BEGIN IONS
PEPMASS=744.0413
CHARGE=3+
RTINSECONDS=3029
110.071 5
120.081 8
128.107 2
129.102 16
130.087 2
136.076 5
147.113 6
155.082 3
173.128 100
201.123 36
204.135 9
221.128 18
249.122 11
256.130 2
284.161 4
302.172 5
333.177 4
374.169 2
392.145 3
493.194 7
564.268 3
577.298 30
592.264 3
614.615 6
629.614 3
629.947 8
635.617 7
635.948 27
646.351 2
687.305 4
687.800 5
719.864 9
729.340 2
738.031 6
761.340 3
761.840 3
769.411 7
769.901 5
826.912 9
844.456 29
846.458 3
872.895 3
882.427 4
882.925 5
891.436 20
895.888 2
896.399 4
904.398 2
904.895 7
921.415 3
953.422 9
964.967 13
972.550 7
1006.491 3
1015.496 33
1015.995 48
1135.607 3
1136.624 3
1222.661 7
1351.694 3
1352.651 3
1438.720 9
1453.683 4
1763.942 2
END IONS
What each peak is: y1 +K 147.113; y2 +G 204.135; y3 +E 333.177; y5 +PF 577.298; y8 +PGI 844.456; y9 +K 972.550; y10 +Y 1135.607; y11 +S 1222.661; y12 +E 1351.694; y13 +S 1438.720; y13 2+ 719.864; y15 2+ +DV 826.912; y16 2+ +E 891.436; y17 2+ +F 964.967; y18 2+ +T 1015.496; b2 +TV 201.123; b3 +T 302.172; y1-H2O 129.102; y1-NH3 130.087; y16-H2O 2+ 882.427; y16-NH3 2+ 882.925; y18-H2O 2+ 1006.491; b3-H2O 284.161; a2 173.128; precursor-H2O 3+ 738.031; int PG 155.082; int TF-CO 221.128; int TF 249.122; int PFE 374.169; int FED 392.145; int TFED 493.194; immonium F 120.081; immonium Y 136.076; y18 2+ iso1 1015.995
Best candidate: TVTFEDVSESYKPGIPFEGK [fairly confident]
PTMs: none
Molecular formula: C102H152N22O34
Precursor error: +8.0 ppm
Matched intensity: 77%
Bond coverage: 14 of 19
Observed mass: 2229.102 Da

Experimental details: The material is from Scophthalmus maximus. Sample conditions: material: liver lipid droplets; time: 48 hours post-injection; treatment: PBS injection (control). The proteins had been digested by trypsin. Spectra were recorded on Q Exactive HF using HCD fragmentation.